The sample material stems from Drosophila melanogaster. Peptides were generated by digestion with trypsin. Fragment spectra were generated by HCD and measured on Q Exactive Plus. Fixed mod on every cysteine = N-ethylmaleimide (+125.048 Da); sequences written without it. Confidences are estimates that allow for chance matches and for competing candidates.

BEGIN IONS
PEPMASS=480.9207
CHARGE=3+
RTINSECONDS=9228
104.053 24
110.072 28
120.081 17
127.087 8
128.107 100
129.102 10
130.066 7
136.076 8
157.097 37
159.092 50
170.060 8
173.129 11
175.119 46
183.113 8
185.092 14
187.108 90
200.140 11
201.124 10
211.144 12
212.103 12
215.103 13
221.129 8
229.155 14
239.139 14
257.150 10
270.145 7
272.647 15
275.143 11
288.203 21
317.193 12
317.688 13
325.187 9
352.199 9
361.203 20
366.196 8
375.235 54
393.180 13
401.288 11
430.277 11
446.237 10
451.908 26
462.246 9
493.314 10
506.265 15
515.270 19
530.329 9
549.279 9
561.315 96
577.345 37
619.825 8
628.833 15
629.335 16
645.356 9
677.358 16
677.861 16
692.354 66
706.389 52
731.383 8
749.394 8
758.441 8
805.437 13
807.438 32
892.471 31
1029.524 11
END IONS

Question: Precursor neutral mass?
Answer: Multiplying (m/z − 1.00728) by 3 gives a neutral mass of 1439.740 Da.

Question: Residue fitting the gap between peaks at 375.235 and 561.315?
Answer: Here the gap is 186.080, a match for tryptophan (W) with its residue mass of 186.079.

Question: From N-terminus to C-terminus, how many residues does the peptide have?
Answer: Peptide length = 12 residues.

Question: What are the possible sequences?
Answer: SPNLHSLMWSIR
Estimated probability: 99%

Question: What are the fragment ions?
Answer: 175.119: y1+, 288.203: y2+, 375.235: y3+, 561.315: y4+, 692.354: y5+, 805.437: y6+, 892.471: y7+, 1029.524: y8+, 515.270: y8++, 628.833: y10++, 677.358: y11++, 451.908: y11+++, 185.092: b2+, 549.279: b5+, 275.143: b5++, 749.394: b7+, 272.647: y4-NH3++, 506.265: y8-H2O++, 619.825: y10-H2O++, 731.383: b7-H2O+, 366.196: b7-H2O++, 157.097: a2+, 173.129: internal SL-CO, 183.113: internal SL-H2O, 201.124: internal SL, 212.103: internal PN, 325.187: internal PNL, 462.246: internal PNLH, 104.053: imm M, 110.072: imm H, 159.092: imm W, 629.335: y10++ M+1, 677.861: y11++ M+1